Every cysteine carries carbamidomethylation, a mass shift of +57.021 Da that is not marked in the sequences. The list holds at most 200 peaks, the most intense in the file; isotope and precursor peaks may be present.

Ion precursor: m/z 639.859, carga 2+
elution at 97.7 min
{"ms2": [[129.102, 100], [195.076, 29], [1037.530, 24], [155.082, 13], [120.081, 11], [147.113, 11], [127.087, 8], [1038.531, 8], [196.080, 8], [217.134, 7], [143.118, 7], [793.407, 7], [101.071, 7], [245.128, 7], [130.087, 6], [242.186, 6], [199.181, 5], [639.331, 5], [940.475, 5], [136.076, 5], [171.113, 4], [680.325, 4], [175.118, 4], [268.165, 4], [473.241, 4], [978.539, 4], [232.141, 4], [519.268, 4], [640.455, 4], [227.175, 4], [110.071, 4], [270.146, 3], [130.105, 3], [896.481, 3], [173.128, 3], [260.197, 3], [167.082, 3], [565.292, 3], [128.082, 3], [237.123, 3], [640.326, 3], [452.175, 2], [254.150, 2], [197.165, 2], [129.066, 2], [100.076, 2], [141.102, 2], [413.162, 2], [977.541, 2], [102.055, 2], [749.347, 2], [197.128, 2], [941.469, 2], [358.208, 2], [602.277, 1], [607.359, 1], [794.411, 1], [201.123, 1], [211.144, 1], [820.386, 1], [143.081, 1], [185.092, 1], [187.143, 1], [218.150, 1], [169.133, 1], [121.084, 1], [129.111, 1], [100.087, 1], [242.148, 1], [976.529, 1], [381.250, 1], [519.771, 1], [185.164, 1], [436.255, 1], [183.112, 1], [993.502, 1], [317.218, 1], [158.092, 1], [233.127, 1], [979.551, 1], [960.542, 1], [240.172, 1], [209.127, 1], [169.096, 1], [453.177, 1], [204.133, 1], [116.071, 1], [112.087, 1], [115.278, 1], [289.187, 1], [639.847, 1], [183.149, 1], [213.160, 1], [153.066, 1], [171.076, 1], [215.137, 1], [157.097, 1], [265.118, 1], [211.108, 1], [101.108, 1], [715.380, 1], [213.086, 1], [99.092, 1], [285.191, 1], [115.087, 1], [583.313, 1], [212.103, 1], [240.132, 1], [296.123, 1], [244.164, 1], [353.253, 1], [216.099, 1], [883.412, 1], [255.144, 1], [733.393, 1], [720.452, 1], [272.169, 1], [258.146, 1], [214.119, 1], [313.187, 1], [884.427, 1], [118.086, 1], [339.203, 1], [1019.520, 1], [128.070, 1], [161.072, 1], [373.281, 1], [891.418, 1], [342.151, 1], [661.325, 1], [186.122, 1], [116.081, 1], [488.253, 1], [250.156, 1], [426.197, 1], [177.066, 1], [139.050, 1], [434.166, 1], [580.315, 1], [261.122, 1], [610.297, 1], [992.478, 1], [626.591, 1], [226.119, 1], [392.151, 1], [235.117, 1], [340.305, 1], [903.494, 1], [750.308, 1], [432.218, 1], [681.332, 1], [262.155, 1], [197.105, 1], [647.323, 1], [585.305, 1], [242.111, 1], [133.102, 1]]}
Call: IKPFLDQ[Deamidated]FAAK
Chance of being right: 99%
Modifications: deamidation on Q7
Formula: C62H95N13O16
Explained intensity: 45%
Cleavages seen: 10 of 10
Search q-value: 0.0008
Neutral mass: 1277.703 Da
Order taken from the database: none
Peak assignments: immonium K at 101.108, immonium F at 120.081, immonium F isotope at 121.084, y1-H2O at 129.102, y1-NH3 at 130.087, y1-H2O isotope at 130.105, y1 at 147.113, y2-NH3 at 201.123, y2 at 218.150, b2 at 242.186, y3 at 289.187, y4 at 436.255, int. PFLD at 473.241, y9²⁺ at 519.268, y9²⁺ isotope at 519.771, y5 at 565.292, y10²⁺ at 583.313, y6 at 680.325, y6 isotope at 681.332, int. PFLDQ[Deamidated]F at 749.347, y7 at 793.407, y7 isotope at 794.411, y8 at 940.475, y9-H2O at 1019.520, y9 at 1037.530, y9 isotope at 1038.531

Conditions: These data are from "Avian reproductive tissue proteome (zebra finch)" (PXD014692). The sample was taken from Taeniopygia guttata. Gonads dounced in RIPA buffer, 150 µg protein run on NuPAGE gel, 4 molecular-weight fractions per sample, in-gel trypsin digestion, StageTip desalting; EASY-nLC 1200 C18 215-min gradient, Q Exactive HF Top20 DDA, MaxQuant LFQ. Conditions of this sample: run type: fraction series; extract: RIPA buffer protein extract, SDS-PAGE in-gel tryptic digest. Peptides were produced with trypsin as the protease. MS/MS fragmentation: HCD.